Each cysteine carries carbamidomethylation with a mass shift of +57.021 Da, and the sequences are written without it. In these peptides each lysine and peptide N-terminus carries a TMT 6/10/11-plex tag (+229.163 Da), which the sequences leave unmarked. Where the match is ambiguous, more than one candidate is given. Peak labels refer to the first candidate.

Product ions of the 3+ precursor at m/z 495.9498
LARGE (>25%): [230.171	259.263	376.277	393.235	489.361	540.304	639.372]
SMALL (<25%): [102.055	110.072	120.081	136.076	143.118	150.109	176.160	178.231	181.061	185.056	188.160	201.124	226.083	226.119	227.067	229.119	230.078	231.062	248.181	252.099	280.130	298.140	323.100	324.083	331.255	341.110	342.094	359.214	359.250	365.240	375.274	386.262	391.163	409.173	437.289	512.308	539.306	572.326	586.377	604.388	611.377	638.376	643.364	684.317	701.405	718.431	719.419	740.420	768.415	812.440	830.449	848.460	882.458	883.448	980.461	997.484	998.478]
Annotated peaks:
  376.277 y1 +K
  489.361 y2 +I
  604.388 y3 +D
  718.431 y4 +N
  393.235 b1 +Y
  540.304 b2 +F
  639.372 b3 +V
  768.415 b4 +E
  882.458 b5 +N
  997.484 b6 +D
  359.250 y1-NH3
  586.377 y3-H2O
  701.405 y4-NH3
  830.449 y5-NH3
  980.461 b6-NH3
  365.240 a1
  512.308 a2
  611.377 a3
  740.420 a4
  201.124 int VE-CO
  229.119 int VE
  230.078 int ND
  102.055 E immonium
  120.081 F immonium
  136.076 Y immonium
  230.171 cleaved tag
Candidate sequences:
  YFVENDIK 0.99
Modifications: only the fixed ones
Molecular formula: C64[13C]8H110N12[15N]2O19
Precursor mass error: -0.3 ppm
Intensity explained: 78%
Protein: Glucose 1-dehydrogenase (gdh, P12310)
Location: 130-137
Neutral mass: 1484.828 Da

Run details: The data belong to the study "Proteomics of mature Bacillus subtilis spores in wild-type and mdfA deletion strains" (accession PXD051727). The sample was sourced from Bacillus subtilis PY79. Cleaved with trypsin. Instrument used: Orbitrap Fusion.